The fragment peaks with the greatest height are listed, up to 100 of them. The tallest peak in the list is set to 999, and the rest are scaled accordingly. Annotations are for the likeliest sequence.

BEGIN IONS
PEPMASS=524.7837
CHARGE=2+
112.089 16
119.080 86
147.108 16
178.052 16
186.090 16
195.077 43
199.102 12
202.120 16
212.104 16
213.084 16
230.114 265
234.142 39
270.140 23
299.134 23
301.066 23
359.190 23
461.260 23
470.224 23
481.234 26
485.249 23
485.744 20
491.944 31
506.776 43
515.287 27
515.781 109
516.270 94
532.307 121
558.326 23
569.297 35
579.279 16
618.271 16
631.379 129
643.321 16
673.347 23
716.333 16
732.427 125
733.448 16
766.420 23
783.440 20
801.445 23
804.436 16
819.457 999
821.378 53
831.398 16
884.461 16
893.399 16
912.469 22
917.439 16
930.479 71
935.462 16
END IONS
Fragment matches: 819.46 [y8] | 230.11 [b2] | 631.38 [y6] | 732.43 [y7] | 532.31 [y5] | 515.78 [precursor-H2O^2] | 516.27 [precursor-NH3^2] | 930.48 [y9-NH3] | 234.14 [y2] | 515.29 [y5-NH3] | 299.13 [b3-H2O] | 359.19 [internal-STVA] | 801.45 [y8-H2O] | 202.12 [a2] | 212.10 [b2-H2O] | 213.08 [b2-NH3]
Proposed peptide: TQSTVANLSK (confidence 99%)
Molecular formula: C43H77N13O17 | Error: -3.0 ppm | Share of listed intensity explained: 72% | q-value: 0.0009 | Residues whose order the peaks leave open: T1-Q2, A6-L8, S9-K10

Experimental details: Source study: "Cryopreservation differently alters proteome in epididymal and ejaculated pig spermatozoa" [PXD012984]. In terms of species, the sample is from Sus scrofa domesticus. Sample details: material: spermatozoa. For digestion, trypsin was used. The data come from TripleTOF 5600.